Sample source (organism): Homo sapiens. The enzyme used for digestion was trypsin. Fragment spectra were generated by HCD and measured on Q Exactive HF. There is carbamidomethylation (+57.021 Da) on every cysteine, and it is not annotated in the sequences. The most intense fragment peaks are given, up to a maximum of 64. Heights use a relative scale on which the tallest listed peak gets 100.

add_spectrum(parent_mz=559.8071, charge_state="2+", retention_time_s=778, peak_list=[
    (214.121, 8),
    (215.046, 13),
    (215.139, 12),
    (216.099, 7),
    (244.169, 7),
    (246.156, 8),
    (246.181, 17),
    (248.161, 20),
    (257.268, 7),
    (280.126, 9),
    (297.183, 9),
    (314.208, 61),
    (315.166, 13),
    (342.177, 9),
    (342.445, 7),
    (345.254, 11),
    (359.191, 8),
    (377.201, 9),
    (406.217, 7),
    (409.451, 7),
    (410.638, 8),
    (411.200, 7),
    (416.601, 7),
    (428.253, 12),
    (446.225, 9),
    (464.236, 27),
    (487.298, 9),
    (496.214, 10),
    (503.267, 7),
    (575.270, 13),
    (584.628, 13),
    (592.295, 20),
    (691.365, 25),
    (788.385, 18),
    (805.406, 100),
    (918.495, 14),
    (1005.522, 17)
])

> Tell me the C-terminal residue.
The residue is lysine (K).

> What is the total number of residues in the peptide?
It has 9 residues.

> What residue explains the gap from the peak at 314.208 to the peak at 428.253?
Between the peaks lies a gap of 114.045, matching asparagine (N), for which the residue mass is 114.043.

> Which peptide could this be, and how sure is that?
LK[Lactyl]NVQSETK
Certainty: highly likely

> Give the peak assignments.
248.161 -> y2 | 377.201 -> y3 | 464.236 -> y4 | 592.295 -> y5 | 691.365 -> y6 | 805.406 -> y7 | 1005.522 -> y8 | 503.267 -> y8(2+) | 314.208 -> b2 | 428.253 -> b3 | 359.191 -> y3-H2O | 446.225 -> y4-H2O | 575.270 -> y5-NH3 | 788.385 -> y7-NH3 | 297.183 -> b2-NH3 | 214.121 -> internal-NV | 216.099 -> internal-QS | 315.166 -> internal-K[Lactyl]N | 342.177 -> internal-NVQ

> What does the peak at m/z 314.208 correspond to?
The peak at m/z 314.208 is b2: the first 2 residues (LK), charge 1+.

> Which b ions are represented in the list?
b2 and b3.

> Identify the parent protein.
Helicase-like transcription factor (HLTF, Q14527), residues 416 to 424.

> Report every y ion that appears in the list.
y2, y3, y4, y5, y6, y7 and y8.